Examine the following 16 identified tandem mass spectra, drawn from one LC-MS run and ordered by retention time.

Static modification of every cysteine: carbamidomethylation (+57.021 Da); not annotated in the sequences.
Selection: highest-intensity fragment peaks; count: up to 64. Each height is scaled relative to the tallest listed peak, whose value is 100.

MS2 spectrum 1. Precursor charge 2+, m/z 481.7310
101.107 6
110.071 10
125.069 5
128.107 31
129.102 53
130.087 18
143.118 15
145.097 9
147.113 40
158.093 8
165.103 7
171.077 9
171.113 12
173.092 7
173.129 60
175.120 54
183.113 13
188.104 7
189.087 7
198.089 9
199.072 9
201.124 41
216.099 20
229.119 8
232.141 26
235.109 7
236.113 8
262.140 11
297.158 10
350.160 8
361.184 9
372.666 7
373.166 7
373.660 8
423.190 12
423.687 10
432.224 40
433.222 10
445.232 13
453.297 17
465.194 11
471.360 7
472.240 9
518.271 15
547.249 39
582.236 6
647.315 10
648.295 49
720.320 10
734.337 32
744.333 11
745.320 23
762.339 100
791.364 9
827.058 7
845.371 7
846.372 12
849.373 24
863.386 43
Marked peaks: 175.120: y1 +R, 232.141: y2 +G, 361.184: y3 +E, 432.224: y4 +A, 547.249: y5 +D, 648.295: y6 +T, 762.339: y7 +N, 863.386: y8 +T, 201.124: b2 +VT, 158.093: y1-17, 744.333: y7-18, 745.320: y7-17, 372.666: y7-18^2+, 845.371: y8-18, 423.190: y8-18^2+, 423.687: y8-17^2+, 183.113: b2-18, 297.158: b3-18, 173.129: a2, 188.104: int. TN-28, 198.089: int. TN-18, 216.099: int. TN
Best hit: VTNTDAEGR
Est. probability: 0.99
Error: +1.0 ppm; Intensity explained: 55%; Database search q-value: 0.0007; Residues the ladder does not order: none

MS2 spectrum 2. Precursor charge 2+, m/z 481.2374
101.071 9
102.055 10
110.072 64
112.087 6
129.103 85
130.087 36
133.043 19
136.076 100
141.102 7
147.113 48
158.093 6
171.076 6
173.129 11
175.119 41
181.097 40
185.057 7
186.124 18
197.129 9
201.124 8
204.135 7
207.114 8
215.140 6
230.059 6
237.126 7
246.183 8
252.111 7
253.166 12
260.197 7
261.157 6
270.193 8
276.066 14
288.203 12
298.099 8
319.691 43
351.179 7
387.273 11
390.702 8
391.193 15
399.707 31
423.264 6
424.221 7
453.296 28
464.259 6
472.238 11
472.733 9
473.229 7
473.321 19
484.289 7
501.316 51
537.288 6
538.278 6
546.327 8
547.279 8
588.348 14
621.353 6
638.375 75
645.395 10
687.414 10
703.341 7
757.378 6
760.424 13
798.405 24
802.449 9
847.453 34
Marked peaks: 175.119: y1 +R, 288.203: y2 +I, 387.273: y3 +V, 501.316: y4 +N, 638.375: y5 +H, 319.691: y5^2+, 798.405: y6 +C, 399.707: y6^2+, 158.093: y1-17, 270.193: y2-18, 484.289: y4-17, 621.353: y5-17, 391.193: y6-17^2+, 472.238: precursor-18^2+, 252.111: int. HN, 298.099: int. CH, 351.179: int. HNV, 464.259: int. HNVI, 110.072: imm(H), 112.087: imm(R-17), 133.043: imm(C(cam)), 136.076: imm(Y)
Best hit: YCHNVIR
Est. probability: 0.99
Error: +0.3 ppm; Intensity explained: 49%; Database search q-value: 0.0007; Residues the ladder does not order: none

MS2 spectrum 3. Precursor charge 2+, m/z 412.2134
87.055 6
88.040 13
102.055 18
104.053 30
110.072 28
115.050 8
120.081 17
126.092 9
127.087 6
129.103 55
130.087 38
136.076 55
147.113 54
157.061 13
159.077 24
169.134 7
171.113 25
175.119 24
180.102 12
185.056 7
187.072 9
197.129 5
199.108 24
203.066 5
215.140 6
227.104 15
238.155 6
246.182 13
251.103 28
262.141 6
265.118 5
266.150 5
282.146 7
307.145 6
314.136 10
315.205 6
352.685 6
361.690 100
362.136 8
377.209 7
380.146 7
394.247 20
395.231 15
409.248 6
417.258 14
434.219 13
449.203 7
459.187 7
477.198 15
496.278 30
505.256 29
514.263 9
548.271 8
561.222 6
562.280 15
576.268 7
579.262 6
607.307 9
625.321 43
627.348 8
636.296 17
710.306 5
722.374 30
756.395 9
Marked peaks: 147.113: y1 +K, 246.182: y2 +V, 409.248: y3 +Y, 496.278: y4 +S, 625.321: y5 +E, 722.374: y6 +P, 361.690: y6^2+, 199.108: b2 +TP, 129.103: y1-18, 130.087: y1-17, 607.307: y5-18, 352.685: y6-18^2+, 171.113: a2, 227.104: int. PE, 251.103: int. SY, 314.136: int. PES, 362.136: int. ESY-18, 380.146: int. ESY, 477.198: int. PESY, 576.268: int. PESYV, 102.055: imm(E), 136.076: imm(Y)
Best hit: TPESYVK
Est. probability: 0.99
Error: -0.1 ppm; Intensity explained: 56%; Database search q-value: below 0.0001; Residues the ladder does not order: none

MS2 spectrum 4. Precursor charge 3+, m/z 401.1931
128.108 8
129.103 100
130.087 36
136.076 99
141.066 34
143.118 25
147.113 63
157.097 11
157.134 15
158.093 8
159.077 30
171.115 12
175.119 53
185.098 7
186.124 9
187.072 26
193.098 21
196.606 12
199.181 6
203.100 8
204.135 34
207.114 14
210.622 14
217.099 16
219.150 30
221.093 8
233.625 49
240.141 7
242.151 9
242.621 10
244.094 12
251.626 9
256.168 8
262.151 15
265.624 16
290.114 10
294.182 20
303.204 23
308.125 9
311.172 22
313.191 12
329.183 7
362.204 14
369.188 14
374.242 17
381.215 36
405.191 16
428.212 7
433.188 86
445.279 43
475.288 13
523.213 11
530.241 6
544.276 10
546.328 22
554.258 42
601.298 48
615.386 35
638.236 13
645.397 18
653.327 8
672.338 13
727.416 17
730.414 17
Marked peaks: 147.113: y1 +K, 294.182: y2 +F, 381.215: y3 +S, 544.276: y4 +Y, 601.298: y5 +G, 672.338: y6 +A, 433.188: b3 +M[+15.9949]RE, 217.099: b3^2+, 530.241: b4 +P, 265.624: b4^2+, 129.103: y1-18, 130.087: y1-17, 369.188: b3-64, 405.191: a3, 290.114: int. GYS-18, 308.125: int. GYS, 136.076: imm(Y)
Best hit: M[+15.9949]REPAGYSFK
Est. probability: 0.99
Error: -1.9 ppm; Intensity explained: 41%; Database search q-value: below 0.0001; Residues the ladder does not order: M1-E3

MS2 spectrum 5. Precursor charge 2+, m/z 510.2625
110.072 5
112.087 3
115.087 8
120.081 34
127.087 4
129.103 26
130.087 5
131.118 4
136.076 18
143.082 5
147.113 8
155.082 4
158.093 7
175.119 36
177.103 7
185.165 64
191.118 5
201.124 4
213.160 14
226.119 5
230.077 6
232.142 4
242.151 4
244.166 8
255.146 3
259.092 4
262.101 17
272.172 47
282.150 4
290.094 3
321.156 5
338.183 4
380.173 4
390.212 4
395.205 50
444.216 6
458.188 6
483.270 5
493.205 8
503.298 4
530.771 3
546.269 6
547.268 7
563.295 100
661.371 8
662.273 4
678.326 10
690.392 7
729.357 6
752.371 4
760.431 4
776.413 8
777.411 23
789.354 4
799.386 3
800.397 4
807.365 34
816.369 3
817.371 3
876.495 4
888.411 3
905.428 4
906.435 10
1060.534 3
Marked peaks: 175.119: y1 +R, 338.183: y2 +Y, 563.295: y4 +PQ, 282.150: y4^2+, 678.326: y5 +D, 807.365: y6 +E, 906.435: y7 +V, 213.160: b2 +LV, 158.093: y1-17, 321.156: y2-17, 546.269: y4-17, 789.354: y6-18, 185.165: a2, 226.119: int. PQ, 112.087: imm(R-17), 136.076: imm(Y)
Best hit: LVEDPQYR
Est. probability: 0.99
Error: +2.0 ppm; Intensity explained: 44%; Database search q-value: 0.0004; Residues the ladder does not order: P5-Q6

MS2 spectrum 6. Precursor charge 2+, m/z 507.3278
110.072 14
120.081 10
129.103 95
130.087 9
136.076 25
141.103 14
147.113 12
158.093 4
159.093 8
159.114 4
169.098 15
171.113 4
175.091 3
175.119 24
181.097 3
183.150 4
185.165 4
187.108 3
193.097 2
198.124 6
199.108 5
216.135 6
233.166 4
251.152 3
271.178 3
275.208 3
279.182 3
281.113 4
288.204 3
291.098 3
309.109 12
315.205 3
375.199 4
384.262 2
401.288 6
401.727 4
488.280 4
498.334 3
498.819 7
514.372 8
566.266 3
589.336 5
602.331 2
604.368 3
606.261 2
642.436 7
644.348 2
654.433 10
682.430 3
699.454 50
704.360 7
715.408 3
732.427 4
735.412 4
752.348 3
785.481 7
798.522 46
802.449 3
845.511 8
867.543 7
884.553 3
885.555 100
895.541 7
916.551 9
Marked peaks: 175.119: y1 +R, 288.204: y2 +L, 401.288: y3 +L, 514.372: y4 +I, 642.436: y5 +Q, 699.454: y6 +G, 798.522: y7 +V, 885.555: y8 +S, 216.135: b2 +KS, 315.205: b3 +V, 158.093: y1-17, 271.178: y2-17, 384.262: y3-17, 682.430: y6-17, 867.543: y8-18, 198.124: b2-18, 199.108: b2-17, 498.819: precursor-17^2+, 159.114: int. SV-28, 169.098: int. SV-18, 187.108: int. SV
Best hit: KSVGQILLR
Est. probability: 0.99
Error: +1.7 ppm; Intensity explained: 48%; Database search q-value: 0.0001; Residues the ladder does not order: none

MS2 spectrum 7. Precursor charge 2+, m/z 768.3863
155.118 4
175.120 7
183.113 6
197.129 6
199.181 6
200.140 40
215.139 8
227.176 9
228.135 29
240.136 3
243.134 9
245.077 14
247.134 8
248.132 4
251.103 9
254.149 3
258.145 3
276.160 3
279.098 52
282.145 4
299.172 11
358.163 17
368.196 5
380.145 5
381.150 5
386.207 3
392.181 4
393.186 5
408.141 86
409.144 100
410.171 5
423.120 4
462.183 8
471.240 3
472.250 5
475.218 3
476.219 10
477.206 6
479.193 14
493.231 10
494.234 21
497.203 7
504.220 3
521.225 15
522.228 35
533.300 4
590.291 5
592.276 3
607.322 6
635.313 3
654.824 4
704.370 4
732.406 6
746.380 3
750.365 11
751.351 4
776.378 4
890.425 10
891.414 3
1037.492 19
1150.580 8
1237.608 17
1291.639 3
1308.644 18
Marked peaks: 276.160: y2 +EK, 533.300: y4 +KE, 776.378: y6 +NE, 890.425: y7 +N, 1037.492: y8 +F, 1150.580: y9 +L, 1237.608: y10 +S, 1308.644: y11 +A, 654.824: y11^2+, 228.135: b2 +NL, 299.172: b3 +A, 386.207: b4 +S, 258.145: y2-18, 1291.639: y11-17, 282.145: b3-17, 368.196: b4-18, 200.140: a2
Best hit: NLASLFNNEKEEK
Est. probability: 0.99
Error: -3.1 ppm; Intensity explained: 24%; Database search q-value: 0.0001; Residues the ladder does not order: N1-L2, N8-E9, K10-E11, E12-K13

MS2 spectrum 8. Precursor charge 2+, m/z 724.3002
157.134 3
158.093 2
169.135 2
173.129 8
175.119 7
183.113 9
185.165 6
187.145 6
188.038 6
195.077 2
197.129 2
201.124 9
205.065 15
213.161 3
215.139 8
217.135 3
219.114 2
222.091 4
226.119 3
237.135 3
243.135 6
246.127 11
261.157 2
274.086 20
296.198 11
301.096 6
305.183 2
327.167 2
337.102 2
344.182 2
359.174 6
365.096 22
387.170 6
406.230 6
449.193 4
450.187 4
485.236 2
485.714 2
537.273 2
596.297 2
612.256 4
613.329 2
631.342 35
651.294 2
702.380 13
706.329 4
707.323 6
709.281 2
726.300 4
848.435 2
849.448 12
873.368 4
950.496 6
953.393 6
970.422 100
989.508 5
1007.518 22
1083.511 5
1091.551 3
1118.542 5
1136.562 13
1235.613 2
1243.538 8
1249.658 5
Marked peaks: 175.119: y1 +R, 449.193: y4 +GGC, 612.256: y5 +Y, 726.300: y6 +N, 873.368: y7 +F, 970.422: y8 +P, 485.714: y8^2+, 1083.511: y9 +I, 1243.538: y10 +C, 205.065: b2 +GM[+15.9949], 365.096: b3 +C, 158.093: y1-17, 953.393: y8-17, 301.096: b3-64, 337.102: a3, 359.174: int. PFN
Best hit: GM[+15.9949]CIPFNYGGCR
Est. probability: 0.99
Error: +1.1 ppm; Intensity explained: 40%; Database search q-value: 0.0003; Residues the ladder does not order: G1-M2, G9-C11

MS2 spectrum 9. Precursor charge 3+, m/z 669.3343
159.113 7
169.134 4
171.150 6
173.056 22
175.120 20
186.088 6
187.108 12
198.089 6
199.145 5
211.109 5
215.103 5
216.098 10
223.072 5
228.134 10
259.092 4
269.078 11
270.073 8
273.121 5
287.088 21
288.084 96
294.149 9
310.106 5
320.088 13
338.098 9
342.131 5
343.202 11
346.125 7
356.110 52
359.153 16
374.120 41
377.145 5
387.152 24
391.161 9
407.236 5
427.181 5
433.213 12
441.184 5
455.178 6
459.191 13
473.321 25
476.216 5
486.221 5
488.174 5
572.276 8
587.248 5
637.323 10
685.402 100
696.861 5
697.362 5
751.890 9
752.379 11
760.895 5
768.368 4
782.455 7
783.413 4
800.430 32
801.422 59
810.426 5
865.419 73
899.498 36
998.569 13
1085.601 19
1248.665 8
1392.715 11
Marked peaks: 175.120: y1 +R, 473.321: y4 +GIK, 685.402: y6 +PD, 343.202: y6^2+, 800.430: y7 +D, 899.498: y8 +V, 998.569: y9 +V, 1085.601: y10 +S, 1248.665: y11 +Y, 1392.715: y13 +GS, 696.861: y13^2+, 760.895: y14^2+ +Q, 810.426: y15^2+ +V, 173.056: b2 +DG, 288.084: b3 +D, 387.152: b4 +V, 486.221: b5 +V, 751.890: y14-18^2+, 752.379: y14-17^2+, 801.422: y15-18^2+, 270.073: b3-18, 159.113: int. SV-28, 171.150: int. VV-28, 186.088: int. QG, 187.108: int. SV, 199.145: int. VV, 215.103: int. DV, 228.134: int. VQ, 273.121: int. QGS, 427.181: int. VDPD, 697.362: y13^2+ iso1
Best hit: DGDVVQGSYSVVDPDGIKR
Est. probability: 0.99
Error: +2.9 ppm; Intensity explained: 60%; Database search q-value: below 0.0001; Residues the ladder does not order: D1-G2, G7-S8, P14-D15, G16-K18

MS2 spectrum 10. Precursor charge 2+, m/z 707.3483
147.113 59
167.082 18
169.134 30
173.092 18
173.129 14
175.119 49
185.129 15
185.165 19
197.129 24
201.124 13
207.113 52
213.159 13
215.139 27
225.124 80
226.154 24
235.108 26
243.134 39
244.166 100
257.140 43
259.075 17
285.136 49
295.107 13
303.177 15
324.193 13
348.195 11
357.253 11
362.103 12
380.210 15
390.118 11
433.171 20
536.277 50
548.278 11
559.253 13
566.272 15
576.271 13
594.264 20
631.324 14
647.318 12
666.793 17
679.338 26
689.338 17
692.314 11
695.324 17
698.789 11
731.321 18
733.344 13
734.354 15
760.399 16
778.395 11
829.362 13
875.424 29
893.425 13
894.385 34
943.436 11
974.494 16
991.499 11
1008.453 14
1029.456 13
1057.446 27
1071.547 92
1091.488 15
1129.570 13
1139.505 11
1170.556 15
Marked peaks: 147.113: y1 +K, 244.166: y2 +P, 357.253: y3 +L, 1129.570: y9, 285.136: b2 +HF, 731.321: b6, 894.385: b7 +Y, 1057.446: b8 +Y, 226.154: y2-18, 380.210: b3-18, 257.140: a2, 1029.456: a8
Best hit: HFIDSMYYLPK
Est. probability: 0.99
Error: +1.5 ppm; Intensity explained: 27%; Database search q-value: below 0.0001; Residues the ladder does not order: H1-F2, I3-M6

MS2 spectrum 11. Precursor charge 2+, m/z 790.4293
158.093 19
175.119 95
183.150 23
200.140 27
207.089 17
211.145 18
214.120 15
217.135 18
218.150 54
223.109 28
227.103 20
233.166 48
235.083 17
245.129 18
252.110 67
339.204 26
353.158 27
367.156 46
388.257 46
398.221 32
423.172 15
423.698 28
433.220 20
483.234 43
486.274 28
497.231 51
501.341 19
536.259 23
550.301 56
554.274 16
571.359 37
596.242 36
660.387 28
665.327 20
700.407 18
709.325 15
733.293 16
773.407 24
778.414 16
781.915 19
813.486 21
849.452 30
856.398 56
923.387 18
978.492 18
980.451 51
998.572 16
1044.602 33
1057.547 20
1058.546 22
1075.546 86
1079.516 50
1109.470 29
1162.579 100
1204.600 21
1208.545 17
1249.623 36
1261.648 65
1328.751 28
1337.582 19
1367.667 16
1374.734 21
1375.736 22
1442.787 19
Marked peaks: 218.150: y2 +AK, 388.257: y4 +GI, 501.341: y5 +I, 1044.602: y10, 1328.751: y13 +GNI, 1442.787: y14 +N, 252.110: b2 +HN, 423.172: b4 +GN, 536.259: b5 +I, 980.451: b9, 1079.516: b10 +V, 1249.623: b12 +IG, 200.140: y2-18, 235.083: b2-17, 781.915: precursor-17^2+
Best hit: HNGNISLEDVIGIAK
Est. probability: 0.99
Error: +4.7 ppm; Intensity explained: 25%; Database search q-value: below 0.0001; Residues the ladder does not order: G3-N4, S6-D9, A14-K15
Likely co-fragmented peptide: FIHSENQHLVSPEALDFLDR, charge 3, m/z 789.73; its peaks: 175.119: y1, 398.221: b3, 550.301: y4, 665.327: y5, 778.414: y6, 849.452: y7, 856.398: b7, 978.492: y8, 1075.546: y9, 1162.579: y10, 1261.648: y11, 1374.734: y12

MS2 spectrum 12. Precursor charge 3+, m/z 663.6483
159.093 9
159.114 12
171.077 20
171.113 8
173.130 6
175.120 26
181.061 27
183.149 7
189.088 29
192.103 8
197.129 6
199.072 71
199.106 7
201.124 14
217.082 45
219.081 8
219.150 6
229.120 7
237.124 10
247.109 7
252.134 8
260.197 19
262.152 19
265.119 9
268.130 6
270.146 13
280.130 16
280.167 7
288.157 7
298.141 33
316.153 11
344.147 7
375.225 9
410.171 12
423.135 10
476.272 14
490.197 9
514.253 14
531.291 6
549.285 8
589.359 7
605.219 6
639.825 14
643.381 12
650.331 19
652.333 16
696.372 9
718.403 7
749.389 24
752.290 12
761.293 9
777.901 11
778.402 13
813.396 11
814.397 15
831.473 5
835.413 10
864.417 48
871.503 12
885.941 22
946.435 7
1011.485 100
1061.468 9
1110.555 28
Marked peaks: 175.120: y1 +R, 280.167: y4^2+ +IRD, 639.825: y10^2+, 696.372: y11^2+ +I, 777.901: y12^2+ +Y, 835.413: y13^2+ +D, 885.941: y14^2+ +T, 219.081: b2 +AM[+15.9949], 778.402: y12^2+ iso1
Best hit: AM[+15.9949]TDYIAEYLENIRDR
Est. probability: 0.90
Error: -4.0 ppm; Intensity explained: 12%; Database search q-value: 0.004; Residues the ladder does not order: A1-M2, A7-N12, I13-D15

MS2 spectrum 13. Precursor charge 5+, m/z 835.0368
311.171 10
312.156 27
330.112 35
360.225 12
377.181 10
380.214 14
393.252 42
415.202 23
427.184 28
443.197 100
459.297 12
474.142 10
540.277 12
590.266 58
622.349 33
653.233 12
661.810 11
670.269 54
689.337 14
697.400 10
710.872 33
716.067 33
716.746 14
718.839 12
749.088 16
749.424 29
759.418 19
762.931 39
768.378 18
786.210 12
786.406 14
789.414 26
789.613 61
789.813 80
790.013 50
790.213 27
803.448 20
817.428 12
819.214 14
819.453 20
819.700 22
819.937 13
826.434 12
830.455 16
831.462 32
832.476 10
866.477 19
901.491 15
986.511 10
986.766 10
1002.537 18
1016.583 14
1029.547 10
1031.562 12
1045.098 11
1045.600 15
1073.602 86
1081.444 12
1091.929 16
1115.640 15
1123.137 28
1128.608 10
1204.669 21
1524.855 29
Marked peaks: 360.225: y4, 459.297: y5 +V, 622.349: y6 +Y, 759.418: y7 +H, 380.214: y7^2+, 830.455: y8 +A, 901.491: y9 +A, 1002.537: y10 +T, 1115.640: y11 +L, 1524.855: y15, 762.931: y15^2+, 831.462: y16^2+ +H, 1016.583: y20^2+, 1045.098: y21^2+ +G, 1073.602: y22^2+ +G, 716.067: y22^3+, 1123.137: y23^2+ +V, 749.088: y23^3+, 1204.669: y24^2+ +Y, 803.448: y24^3+, 1091.929: y32^3+, 789.414: y38^5+, 540.277: b5, 986.511: b28^3+, 311.171: int. PNV, 312.156: int. PVD, 377.181: int. NVY, 427.184: int. PVDD, 670.269: int. PVDDNE, 749.424: y23^3+ iso1, 789.613: y38^5+ iso1, 789.813: y38^5+ iso2, 790.013: y38^5+ iso3, 1045.600: y21^2+ iso1
Best hit: VEPVDDNEPEGQKLNVYVGGGSLIHPNVVLTAAHYVAAAK
Est. probability: 0.90
Error: +2.2 ppm; Intensity explained: 59%; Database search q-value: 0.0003; Residues the ladder does not order: V1-E2, P3-D5, D6-E8, P9-V16, G21-I24, P26-V28, A37-K40

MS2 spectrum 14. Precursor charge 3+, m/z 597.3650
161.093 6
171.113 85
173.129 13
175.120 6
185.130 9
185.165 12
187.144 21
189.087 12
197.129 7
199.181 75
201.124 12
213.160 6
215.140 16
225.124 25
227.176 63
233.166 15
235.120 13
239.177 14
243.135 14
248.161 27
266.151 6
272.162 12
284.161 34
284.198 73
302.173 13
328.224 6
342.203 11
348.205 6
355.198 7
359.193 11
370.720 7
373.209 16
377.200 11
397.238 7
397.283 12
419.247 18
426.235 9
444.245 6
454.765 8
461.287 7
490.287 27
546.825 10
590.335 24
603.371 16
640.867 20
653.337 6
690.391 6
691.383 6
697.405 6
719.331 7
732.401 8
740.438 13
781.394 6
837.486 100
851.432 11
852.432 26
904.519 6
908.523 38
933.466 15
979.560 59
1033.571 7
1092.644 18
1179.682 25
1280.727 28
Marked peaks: 248.161: y2 +TK, 377.200: y3 +E, 490.287: y4 +I, 603.371: y5 +L, 740.438: y6 +H, 370.720: y6^2+, 837.486: y7 +P, 419.247: y7^2+, 908.523: y8 +A, 454.765: y8^2+, 979.560: y9 +A, 1092.644: y10 +L, 546.825: y10^2+, 1179.682: y11 +S, 590.335: y11^2+, 1280.727: y12 +T, 640.867: y12^2+, 697.405: y13^2+ +I, 171.113: b2 +AV, 284.198: b3 +I, 397.283: b4 +L, 359.193: y3-18, 161.093: int. TS-28, 173.129: int. SL-28, 185.130: int. LA, 185.165: int. VI-28, 187.144: int. IT-28, 189.087: int. TS, 197.129: int. IT-18, 199.181: int. IL-28, 201.124: int. SL, 213.160: int. VI, 215.140: int. IT, 225.124: int. IE-18, 227.176: int. IL, 235.120: int. PH, 243.135: int. IE, 272.162: int. SLA, 284.161: int. ITS-18, 302.173: int. ITS, 328.224: int. LIT, 348.205: int. PHL, 373.209: int. TSLA, 461.287: int. PHLI, 691.383: int. PHLIET
Best hit: AVILITSLAAPHLIETK
Est. probability: 0.99
Error: +1.0 ppm; Intensity explained: 85%; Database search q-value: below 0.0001; Residues the ladder does not order: A1-V2, T16-K17

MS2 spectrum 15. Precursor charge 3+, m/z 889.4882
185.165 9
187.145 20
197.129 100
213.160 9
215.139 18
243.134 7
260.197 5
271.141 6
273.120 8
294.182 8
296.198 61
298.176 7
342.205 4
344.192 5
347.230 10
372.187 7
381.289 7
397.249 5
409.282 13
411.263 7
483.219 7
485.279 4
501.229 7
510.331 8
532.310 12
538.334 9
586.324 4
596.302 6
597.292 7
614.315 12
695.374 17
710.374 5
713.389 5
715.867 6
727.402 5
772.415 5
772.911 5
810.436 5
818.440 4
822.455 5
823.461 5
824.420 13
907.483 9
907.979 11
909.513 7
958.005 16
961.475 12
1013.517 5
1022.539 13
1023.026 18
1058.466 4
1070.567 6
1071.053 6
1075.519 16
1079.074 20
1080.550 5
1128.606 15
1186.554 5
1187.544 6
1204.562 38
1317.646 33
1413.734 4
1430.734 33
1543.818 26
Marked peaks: 260.197: y2 +LK, 347.230: y3 +S, 532.310: y5 +GQ, 695.374: y6 +Y, 824.420: y7 +E, 961.475: y8 +H, 1075.519: y9 +N, 1204.562: y10 +E, 1317.646: y11 +I, 1430.734: y12 +L, 715.867: y12^2+, 1543.818: y13 +L, 772.415: y13^2+, 907.483: y16^2+ +GNV, 958.005: y17^2+ +T, 1079.074: y19^2+ +LE, 1128.606: y20^2+ +V, 215.139: b2 +LT, 411.263: b4 +PV, 510.331: b5 +V, 1186.554: y10-18, 1187.544: y10-17, 1013.517: y18-18^2+, 1070.567: y19-17^2+, 197.129: b2-18, 294.182: b3-18, 187.145: a2, 185.165: int. VL-28, 213.160: int. VL, 243.134: int. LE, 271.141: int. GNV, 273.120: int. TGN, 296.198: int. PVV, 298.176: int. TPV, 342.205: int. VLE, 372.187: int. TGNV, 397.249: int. TPVV, 409.282: int. PVVL, 772.911: y13^2+ iso1, 907.979: y16^2+ iso1
Best hit: LTPVVLETGNVLLIENHEYGQSLK
Est. probability: 0.99
Error: +3.8 ppm; Intensity explained: 79%; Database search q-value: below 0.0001; Residues the ladder does not order: L1-T2, P3-V4, L6-E7, G9-V11, G20-Q21, L23-K24

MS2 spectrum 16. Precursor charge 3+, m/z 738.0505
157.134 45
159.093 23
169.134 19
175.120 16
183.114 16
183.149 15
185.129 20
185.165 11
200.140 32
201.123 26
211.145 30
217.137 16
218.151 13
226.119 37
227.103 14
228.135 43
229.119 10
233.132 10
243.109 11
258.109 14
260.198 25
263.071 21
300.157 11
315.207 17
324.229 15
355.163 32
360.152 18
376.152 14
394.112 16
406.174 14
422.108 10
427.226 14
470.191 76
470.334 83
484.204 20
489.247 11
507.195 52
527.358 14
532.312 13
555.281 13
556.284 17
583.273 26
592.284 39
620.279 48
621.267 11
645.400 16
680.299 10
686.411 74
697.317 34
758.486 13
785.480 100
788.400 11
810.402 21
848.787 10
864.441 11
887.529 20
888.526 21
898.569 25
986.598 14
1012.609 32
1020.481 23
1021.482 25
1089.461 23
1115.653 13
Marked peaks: 218.151: y2 +AK, 532.312: y5 +NSL, 645.400: y6 +L, 758.486: y7 +L, 887.529: y8 +E, 986.598: y9 +V, 185.129: b2 +AI, 300.157: b3 +D, 200.140: y2-18, 201.123: y2-17, 157.134: a2, 888.526: y8 iso1
Best hit: AIDSEPEQEVQVELLNSLAK
Est. probability: 0.90
Error: +1.2 ppm; Intensity explained: 16%; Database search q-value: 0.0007; Residues the ladder does not order: A1-I2, S4-Q11, N16-L18, A19-K20

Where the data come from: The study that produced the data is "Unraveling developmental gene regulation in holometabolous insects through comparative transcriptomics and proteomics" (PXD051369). organism=Bombyx mori. Conditions of this sample: material: whole animal; time: pupa, day 3 post-pupation; stage: pupa. The proteins underwent trypsin digestion. Acquisition details: instrument Orbitrap Exploris 480, fragmentation HCD.